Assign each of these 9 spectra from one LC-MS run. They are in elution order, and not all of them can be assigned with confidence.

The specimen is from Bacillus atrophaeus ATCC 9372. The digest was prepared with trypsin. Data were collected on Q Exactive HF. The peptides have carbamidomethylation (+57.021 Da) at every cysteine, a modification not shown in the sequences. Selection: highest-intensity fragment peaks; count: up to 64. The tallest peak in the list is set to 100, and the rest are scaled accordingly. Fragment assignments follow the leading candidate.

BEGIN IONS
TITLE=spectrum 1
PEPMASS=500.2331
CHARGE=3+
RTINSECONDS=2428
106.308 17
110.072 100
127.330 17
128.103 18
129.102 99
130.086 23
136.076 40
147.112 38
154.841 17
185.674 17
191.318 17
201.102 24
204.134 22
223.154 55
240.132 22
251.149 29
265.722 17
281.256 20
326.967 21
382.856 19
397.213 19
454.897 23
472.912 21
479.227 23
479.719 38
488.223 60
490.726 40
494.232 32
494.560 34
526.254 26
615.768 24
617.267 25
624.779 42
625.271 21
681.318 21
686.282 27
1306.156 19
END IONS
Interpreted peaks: [(110.072, "imm. H"), (129.102, "y(1)-H2O+"), (488.223, "y(8)++"), (223.154, "a(2)+"), (624.779, "y(11)++"), (136.076, "imm. Y"), (479.719, "y(8)-NH3++"), (147.112, "y(1)+"), (494.560, "p-NH3+++"), (494.232, "p-H2O+++"), (251.149, "b(2)+"), (615.768, "y(11)-H2O++"), (479.227, "y(8)-H2O++"), (130.086, "y(1)-NH3+"), (204.134, "y(2)+"), (681.318, "y(12)++")]
ID: HIGTDYKVDVEGK plus a calcium ion in place of two protons (+37.947 Da), site not determined
P(correct): 40%
Not ruled out: none
Neutral mass: 1497.677 Da

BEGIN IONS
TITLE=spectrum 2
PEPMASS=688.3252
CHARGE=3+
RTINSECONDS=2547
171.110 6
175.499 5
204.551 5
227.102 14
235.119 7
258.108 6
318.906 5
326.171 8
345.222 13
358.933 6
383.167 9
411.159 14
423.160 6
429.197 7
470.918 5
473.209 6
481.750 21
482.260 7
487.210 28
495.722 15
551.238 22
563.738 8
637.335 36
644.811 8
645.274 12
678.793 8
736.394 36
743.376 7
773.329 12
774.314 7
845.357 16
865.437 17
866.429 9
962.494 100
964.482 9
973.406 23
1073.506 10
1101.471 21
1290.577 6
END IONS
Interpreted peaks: [(962.494, "y(8)+"), (736.394, "y(6)+"), (637.335, "y(5)+"), (487.210, "b(9)++"), (973.406, "b(9)+"), (551.238, "b(10)++"), (1101.471, "b(10)+"), (481.750, "y(8)++"), (865.437, "y(7)+"), (845.357, "b(8)+"), (227.102, "int(PE)"), (411.159, "b(4)+"), (345.222, "y(3)+"), (645.274, "b(6)+"), (1073.506, "y(9)-NH3+"), (383.167, "a(4)+"), (326.171, "int(PEV)"), (235.119, "int(HP)"), (774.314, "b(7)+")]
ID: GSEHPHQ(+0.98)AQQPEVYELRG
P(correct): 80%
Not ruled out: GSEHPHQAQ(+0.98)QPEVYELRG, 15%
Neutral mass: 2061.954 Da

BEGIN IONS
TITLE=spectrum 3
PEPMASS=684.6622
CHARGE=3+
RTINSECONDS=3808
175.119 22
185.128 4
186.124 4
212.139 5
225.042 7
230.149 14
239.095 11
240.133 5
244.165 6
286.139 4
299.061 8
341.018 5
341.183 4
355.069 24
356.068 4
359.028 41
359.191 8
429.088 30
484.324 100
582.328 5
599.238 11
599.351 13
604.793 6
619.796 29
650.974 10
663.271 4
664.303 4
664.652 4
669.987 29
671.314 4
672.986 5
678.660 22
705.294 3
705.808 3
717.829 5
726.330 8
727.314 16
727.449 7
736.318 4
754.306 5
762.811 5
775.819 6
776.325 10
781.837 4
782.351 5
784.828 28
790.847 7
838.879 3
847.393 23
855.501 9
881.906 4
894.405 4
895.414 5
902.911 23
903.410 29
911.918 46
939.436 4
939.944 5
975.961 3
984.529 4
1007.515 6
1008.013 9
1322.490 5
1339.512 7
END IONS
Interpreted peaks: [(484.324, "y(4)+"), (911.918, "y(14)++"), (903.410, "y(14)-NH3++"), (784.828, "b(12)++"), (902.911, "y(14)-H2O++"), (847.393, "y(13)++"), (678.660, "p-H2O+++"), (175.119, "y(1)+"), (727.314, "b(11)++"), (230.149, "b(2)+"), (599.351, "y(5)+"), (599.238, "b(9)++"), (650.974, "y(15)+++"), (776.325, "b(12)-H2O++ isotope"), (855.501, "y(7)+"), (359.191, "b(3)+"), (726.330, "y(11)++"), (790.847, "y(12)++"), (727.449, "y(6)+"), (775.819, "b(12)-H2O++"), (939.944, "b(15)++ isotope"), (212.139, "b(2)-H2O+"), (582.328, "y(5)-NH3+"), (663.271, "b(10)++"), (341.183, "b(3)-H2O+"), (939.436, "b(15)++"), (838.879, "y(13)-NH3++"), (975.961, "y(15)++")]
ID: TKEIENEWEQKDPLVR, carrying a calcium ion in place of two protons (+37.947 Da) at an undetermined site
P(correct): 90%
Not ruled out: none
Neutral mass: 2050.965 Da

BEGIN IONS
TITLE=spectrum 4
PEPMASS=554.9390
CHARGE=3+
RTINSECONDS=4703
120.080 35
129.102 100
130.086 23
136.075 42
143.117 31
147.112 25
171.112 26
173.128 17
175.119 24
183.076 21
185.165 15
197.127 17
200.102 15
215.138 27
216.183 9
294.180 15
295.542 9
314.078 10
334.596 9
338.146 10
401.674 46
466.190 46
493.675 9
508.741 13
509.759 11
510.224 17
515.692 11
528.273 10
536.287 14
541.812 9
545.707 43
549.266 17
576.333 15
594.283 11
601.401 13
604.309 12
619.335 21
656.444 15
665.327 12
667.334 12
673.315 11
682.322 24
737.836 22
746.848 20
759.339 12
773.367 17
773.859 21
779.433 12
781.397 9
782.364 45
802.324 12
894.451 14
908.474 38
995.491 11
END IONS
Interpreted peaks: [(129.102, "y(1)-H2O+"), (466.190, "b(8)++"), (401.674, "b(7)++"), (782.364, "y(14)++"), (143.117, "a(2)+"), (171.112, "b(2)+"), (147.112, "y(1)+"), (682.322, "y(12)++"), (130.086, "y(1)-NH3+"), (737.836, "y(13)-H2O++"), (619.335, "y(6)+"), (773.859, "y(14)-NH3++"), (746.848, "y(13)++"), (773.367, "y(14)-H2O++"), (549.266, "p-NH3+++"), (536.287, "b(5)+"), (802.324, "b(7)+"), (673.315, "y(12)-H2O++"), (338.146, "int(AEH)")]
ID: VAEHVLDEIGITSNK + a calcium ion in place of two protons (+37.947 Da) (site open)
P(correct): 90%
Not ruled out: none
Neutral mass: 1661.795 Da

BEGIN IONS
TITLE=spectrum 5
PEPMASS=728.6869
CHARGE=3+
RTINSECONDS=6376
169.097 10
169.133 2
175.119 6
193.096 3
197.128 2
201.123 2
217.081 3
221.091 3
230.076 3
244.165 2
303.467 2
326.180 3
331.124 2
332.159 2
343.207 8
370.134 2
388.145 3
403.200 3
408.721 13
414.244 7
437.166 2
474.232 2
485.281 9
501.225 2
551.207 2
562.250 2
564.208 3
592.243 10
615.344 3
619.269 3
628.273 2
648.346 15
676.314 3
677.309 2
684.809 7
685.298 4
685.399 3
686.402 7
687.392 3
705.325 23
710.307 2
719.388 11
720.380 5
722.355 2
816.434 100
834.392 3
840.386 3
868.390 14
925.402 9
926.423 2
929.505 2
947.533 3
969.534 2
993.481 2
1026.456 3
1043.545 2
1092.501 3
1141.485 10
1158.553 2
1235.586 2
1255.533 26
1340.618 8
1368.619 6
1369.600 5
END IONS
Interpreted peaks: [(816.434, "y(8)+"), (1255.533, "b(11)+"), (705.325, "b(6)+"), (648.346, "y(6)+"), (868.390, "b(7)+"), (408.721, "y(8)++"), (719.388, "y(7)+"), (592.243, "b(5)+"), (1141.485, "b(10)+"), (169.097, "int(PA)"), (485.281, "y(5)+"), (925.402, "b(8)+"), (1340.618, "a(12)+"), (343.207, "y(3)+"), (414.244, "y(4)+"), (1368.619, "b(12)+"), (175.119, "y(1)+"), (1026.456, "b(9)+"), (326.180, "y(3)-NH3+"), (217.081, "int(TD)"), (193.096, "int(YG-CO)"), (388.145, "int(GTDN)"), (403.200, "int(PAYA)"), (221.091, "int(YG)"), (230.076, "int(DN)"), (437.166, "int(YGTD)"), (331.124, "int(TDN)"), (332.159, "int(PAY)"), (474.232, "int(PAYAA)")]
ID: M(+15.99)YLGE(-18.01)IYGTDNIPAYAAPAR
P(correct): 80%
Not ruled out: none
Neutral mass: 2183.039 Da

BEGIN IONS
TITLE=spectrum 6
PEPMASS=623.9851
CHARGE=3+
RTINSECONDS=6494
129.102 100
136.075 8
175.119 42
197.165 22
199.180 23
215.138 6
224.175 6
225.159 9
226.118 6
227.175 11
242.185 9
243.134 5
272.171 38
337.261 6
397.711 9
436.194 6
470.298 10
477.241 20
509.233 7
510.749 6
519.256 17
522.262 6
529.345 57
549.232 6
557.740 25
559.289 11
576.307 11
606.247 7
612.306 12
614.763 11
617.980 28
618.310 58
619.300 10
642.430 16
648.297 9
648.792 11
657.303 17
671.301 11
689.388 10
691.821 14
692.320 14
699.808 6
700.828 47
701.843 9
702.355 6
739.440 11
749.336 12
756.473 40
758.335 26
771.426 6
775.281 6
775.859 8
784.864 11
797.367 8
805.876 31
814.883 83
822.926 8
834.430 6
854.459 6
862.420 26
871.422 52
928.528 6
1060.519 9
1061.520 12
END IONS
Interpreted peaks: [(814.883, "y(15)++"), (618.310, "p-NH3+++"), (529.345, "y(5)+"), (871.422, "y(16)++"), (700.828, "y(13)++"), (175.119, "y(1)+"), (756.473, "y(7)+"), (805.876, "y(15)-H2O++"), (617.980, "p-H2O+++"), (758.335, "y(14)++"), (862.420, "y(16)-H2O++"), (557.740, "b(10)++"), (199.180, "int(LL-CO)"), (642.430, "y(6)+"), (692.320, "y(13)-NH3++"), (691.821, "y(13)-H2O++"), (749.336, "y(14)-H2O++"), (227.175, "int(LL)"), (614.763, "b(11)++"), (671.301, "b(12)++"), (739.440, "y(7)-NH3+"), (619.300, "y(12)++"), (470.298, "b(4)+"), (242.185, "b(2)+"), (225.159, "b(2)-NH3+"), (136.075, "imm. Y"), (606.247, "b(11)-NH3++"), (224.175, "b(2)-H2O+"), (337.261, "b(3)-H2O+"), (854.459, "y(8)-NH3+"), (928.528, "y(9)+"), (436.194, "b(7)++"), (549.232, "b(10)-NH3++"), (699.808, "b(13)++")]
ID: KLLDYAEAGDNIGALLR + a calcium ion in place of two protons (+37.947 Da) (site open)
P(correct): 90%
Not ruled out: none
Neutral mass: 1868.933 Da

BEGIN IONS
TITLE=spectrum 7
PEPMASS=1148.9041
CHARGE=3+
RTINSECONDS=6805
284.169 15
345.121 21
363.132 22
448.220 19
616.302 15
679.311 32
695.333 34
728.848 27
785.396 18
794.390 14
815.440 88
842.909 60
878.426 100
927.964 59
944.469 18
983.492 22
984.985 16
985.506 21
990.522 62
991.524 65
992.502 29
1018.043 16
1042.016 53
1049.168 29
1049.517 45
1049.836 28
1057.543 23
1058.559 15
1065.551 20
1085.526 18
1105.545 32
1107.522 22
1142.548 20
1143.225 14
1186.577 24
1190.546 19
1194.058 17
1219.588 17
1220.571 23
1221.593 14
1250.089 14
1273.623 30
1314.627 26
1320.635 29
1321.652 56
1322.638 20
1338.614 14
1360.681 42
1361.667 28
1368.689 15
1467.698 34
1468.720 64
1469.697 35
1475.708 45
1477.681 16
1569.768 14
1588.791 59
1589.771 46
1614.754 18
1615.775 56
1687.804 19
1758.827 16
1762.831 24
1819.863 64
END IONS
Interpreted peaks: [(878.426, "b(15)++"), (815.440, "y(7)+"), (842.909, "b(14)++"), (1588.791, "y(14)+"), (927.964, "b(16)++"), (1042.016, "b(18)++"), (1475.708, "y(13)+"), (1360.681, "y(12)+"), (679.311, "b(11)++"), (1105.545, "b(9)+"), (1273.623, "y(11)+"), (728.848, "b(12)++"), (1314.627, "b(23)++"), (985.506, "y(18)-NH3++"), (1142.548, "p-NH3+++"), (785.396, "b(13)++"), (1085.526, "b(19)++"), (944.469, "y(8)+"), (984.985, "y(18)-H2O++"), (284.169, "y(2)+"), (1250.089, "b(22)++"), (1569.768, "b(13)+")]
ID: YVMNAEQIRHDVIDAVLDSSELEPYSALHK selected as M+2
P(correct): 90%
Not ruled out: none
Matched intensity: 41% | Neutral mass: 3443.690 Da (M+2 peak)

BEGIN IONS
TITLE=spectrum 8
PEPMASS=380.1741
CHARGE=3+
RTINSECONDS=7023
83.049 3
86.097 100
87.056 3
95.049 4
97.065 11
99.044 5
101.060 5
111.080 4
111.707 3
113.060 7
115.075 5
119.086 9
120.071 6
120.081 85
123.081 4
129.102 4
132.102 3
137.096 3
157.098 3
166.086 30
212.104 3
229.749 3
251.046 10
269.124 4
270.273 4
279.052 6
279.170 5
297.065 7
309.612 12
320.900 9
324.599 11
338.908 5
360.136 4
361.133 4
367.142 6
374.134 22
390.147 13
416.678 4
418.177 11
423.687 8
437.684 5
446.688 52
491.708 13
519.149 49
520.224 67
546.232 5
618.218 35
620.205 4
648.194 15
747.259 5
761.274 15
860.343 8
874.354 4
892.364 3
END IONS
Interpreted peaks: [(86.097, "imm. L/I"), (120.081, "imm. F"), (618.218, "b(6)+"), (166.086, "y(1)+"), (860.343, "b(8)+"), (747.259, "b(7)+"), (279.170, "y(2)+"), (129.102, "a(2)+"), (269.124, "int(GPN)"), (157.098, "b(2)+"), (87.056, "imm. N")]
ID: VGPNPDELLF and a calcium ion in place of two protons (+37.947 Da), position not fixed by the fragments
P(correct): 70%
Not ruled out: none
Neutral mass: 1137.500 Da

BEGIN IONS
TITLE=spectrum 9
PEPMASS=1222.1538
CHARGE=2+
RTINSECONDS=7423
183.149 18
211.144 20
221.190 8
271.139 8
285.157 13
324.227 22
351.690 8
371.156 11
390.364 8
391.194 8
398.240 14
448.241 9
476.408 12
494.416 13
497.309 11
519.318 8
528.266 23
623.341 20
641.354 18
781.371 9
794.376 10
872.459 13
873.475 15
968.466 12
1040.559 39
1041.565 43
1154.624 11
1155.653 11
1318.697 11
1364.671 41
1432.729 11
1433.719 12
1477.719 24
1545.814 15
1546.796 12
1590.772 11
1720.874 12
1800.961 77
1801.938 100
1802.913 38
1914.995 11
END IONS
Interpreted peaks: [(1800.961, "y(16)+"), (1477.719, "y(13)+"), (528.266, "b(5)+"), (324.227, "int(PIL)"), (623.341, "b(6)-H2O+"), (641.354, "b(6)+"), (794.376, "y(6)+"), (391.194, "y(3)+")]
ID: SETPILPIIIGEEALAQQFSER selected as M+2
P(correct): 60%
Not ruled out: none
Neutral mass: 2442.293 Da (M+2 peak)